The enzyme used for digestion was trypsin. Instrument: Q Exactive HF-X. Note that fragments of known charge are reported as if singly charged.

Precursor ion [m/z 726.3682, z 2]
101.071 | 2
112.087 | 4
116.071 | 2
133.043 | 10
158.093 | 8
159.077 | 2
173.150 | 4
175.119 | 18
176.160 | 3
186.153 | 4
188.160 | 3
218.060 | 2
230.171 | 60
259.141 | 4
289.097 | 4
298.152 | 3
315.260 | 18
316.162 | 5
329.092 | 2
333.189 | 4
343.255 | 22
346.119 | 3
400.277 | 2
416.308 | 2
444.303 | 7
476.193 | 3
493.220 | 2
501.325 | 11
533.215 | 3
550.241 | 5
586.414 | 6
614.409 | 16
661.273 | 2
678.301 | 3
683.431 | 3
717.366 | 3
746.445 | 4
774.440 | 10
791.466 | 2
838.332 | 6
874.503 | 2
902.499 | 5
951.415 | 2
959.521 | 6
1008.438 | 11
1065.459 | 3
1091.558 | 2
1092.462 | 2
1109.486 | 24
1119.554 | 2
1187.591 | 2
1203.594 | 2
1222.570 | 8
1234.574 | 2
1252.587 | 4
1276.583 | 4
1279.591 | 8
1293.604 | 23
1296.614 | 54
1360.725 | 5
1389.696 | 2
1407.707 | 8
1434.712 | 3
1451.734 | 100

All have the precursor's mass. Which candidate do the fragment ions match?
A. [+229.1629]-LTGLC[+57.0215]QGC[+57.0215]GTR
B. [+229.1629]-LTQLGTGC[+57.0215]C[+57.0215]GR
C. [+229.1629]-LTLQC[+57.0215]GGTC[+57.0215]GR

[+229.1629]-LTGLC[+57.0215]QGC[+57.0215]GTR (A).

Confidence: very high, 99%
Fragment annotation:
ion	m/z
y1	175.119
y3	333.189
y4	493.220
y5	550.241
y6	678.301
y7	838.332
y8	951.415
y9	1008.438
y10	1109.486
b1	343.255
b2	444.303
b3	501.325
b4	614.409
b5	774.440
b6	902.499
b7	959.521
b8	1119.554
y1-NH3	158.093
y2-NH3	259.141
y3-NH3	316.162
y4-NH3	476.193
y5-NH3	533.215
y6-NH3	661.273
y10-NH3	1092.462
a1	315.260
a2	416.308
a4	586.414
a5	746.445
a6	874.503
a8	1091.558
precursor-H2O++	717.366
precursor	1451.734
internal C[+57.0215]QG	346.119
Q immonium	101.071
R-NH3 immonium	112.087
C(cam) immonium	133.043
tag ion	230.171